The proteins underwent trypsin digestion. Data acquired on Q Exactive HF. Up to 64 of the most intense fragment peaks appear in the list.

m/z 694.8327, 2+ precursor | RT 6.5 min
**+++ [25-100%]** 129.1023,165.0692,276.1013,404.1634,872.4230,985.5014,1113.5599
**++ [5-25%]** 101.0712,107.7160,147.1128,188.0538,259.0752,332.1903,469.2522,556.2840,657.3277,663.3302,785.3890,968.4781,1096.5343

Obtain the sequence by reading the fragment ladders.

The precursor ion at m/z 694.8327 carries charge 2+, so its neutral mass is 1387.651 Da.

Stepping through the y ions from the C-terminus, beginning from water plus a proton (19.018):
y1 147.1128: +128.0950 = K
y3 332.1903: +185.0775 = tentatively A + N, or G + Q, order unknown
y4 469.2522: +137.0619 = H
y5 556.2840: +87.0318 = S
y6 657.3277: +101.0437 = T
y7 785.3890: +128.0613 = Q
y8 872.4230: +87.0340 = S
y9 985.5014: +113.0784 = L/I
y10 1113.5599: +128.0585 = Q
Remainder from the last y ion to MH+: 275.10 = tentatively M(+15.99) + Q, order unknown

Take a proton (1.007) as the start and read the b series from the N-terminus:
b2 276.1013: +275.0940 = tentatively M(+15.99) + Q, order unknown
b3 404.1634: +128.0621 = Q

Reading, N- to C-terminus: [gap 275.0940]QLSQTSH[gap 185.0775]K (unresolved stretches are given as masses). Each L may be isoleucine.

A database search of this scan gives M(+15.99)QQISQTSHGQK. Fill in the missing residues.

Gap 275.0940 -> M(+15.99)Q (275.094)
Gap 185.0775 -> GQ (185.080)
The peptide's calculated mass is 1387.651 Da.

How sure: confident, 99%
Marked peaks:
ion	m/z
y1	147.1128
y3	332.1903
y4	469.2522
y5	556.2840
y6	657.3277
y7	785.3890
y8	872.4230
y9	985.5014
y10	1113.5599
b2	276.1013
b3	404.1634
y1-H2O	129.1023
y9-NH3	968.4781
y10-NH3	1096.5343
b2-NH3	259.0752
imm Q	101.0712